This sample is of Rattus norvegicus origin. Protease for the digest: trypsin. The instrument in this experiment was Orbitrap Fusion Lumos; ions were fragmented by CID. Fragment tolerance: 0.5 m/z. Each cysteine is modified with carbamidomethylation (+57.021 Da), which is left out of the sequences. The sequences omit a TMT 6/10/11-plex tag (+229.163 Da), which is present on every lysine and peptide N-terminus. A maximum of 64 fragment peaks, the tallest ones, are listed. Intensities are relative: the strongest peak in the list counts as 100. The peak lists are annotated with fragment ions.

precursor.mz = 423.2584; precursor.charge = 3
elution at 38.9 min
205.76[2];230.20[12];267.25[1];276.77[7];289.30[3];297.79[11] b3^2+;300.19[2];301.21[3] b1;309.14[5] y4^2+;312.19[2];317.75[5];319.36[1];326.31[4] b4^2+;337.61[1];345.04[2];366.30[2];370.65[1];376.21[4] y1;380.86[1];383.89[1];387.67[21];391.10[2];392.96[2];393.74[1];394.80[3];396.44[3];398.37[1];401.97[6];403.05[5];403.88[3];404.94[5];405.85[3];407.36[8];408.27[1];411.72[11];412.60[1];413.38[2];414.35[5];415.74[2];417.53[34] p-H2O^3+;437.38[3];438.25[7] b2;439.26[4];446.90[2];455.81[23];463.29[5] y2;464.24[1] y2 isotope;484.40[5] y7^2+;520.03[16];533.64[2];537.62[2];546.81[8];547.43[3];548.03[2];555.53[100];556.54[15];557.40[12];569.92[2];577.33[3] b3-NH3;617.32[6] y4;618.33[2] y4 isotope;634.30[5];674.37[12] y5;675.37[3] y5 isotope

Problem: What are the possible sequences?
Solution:
  AHRGPGSK 0.99